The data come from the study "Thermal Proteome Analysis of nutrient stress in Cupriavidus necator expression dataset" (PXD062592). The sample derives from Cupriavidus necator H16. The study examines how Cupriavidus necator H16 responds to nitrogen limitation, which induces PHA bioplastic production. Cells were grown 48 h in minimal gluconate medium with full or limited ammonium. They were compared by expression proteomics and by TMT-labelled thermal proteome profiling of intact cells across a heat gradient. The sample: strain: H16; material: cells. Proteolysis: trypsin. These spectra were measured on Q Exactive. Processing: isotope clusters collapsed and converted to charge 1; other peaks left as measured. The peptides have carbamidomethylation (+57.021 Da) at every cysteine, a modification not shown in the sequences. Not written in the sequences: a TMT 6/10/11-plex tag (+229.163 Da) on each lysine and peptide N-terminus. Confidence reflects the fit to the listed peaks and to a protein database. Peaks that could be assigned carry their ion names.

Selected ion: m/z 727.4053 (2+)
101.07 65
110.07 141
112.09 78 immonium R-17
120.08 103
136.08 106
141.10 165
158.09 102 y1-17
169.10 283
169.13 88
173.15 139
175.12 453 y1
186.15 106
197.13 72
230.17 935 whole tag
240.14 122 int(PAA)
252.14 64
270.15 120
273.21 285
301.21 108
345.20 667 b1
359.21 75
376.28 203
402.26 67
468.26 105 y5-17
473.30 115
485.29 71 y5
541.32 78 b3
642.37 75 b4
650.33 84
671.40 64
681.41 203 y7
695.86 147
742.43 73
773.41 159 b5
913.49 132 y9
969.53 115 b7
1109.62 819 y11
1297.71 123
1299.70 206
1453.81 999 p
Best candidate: DPVTMPVPAAAR
Match confidence: 0.99
Other possibilities: n/a
Monoisotopic mass: 1452.7962 Da
Precursor error: -0.1 ppm
Bond coverage: 6 of 11
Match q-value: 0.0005
Species: Cupriavidus necator
Order taken from the database: P2-V3, P6-V7, P8-A11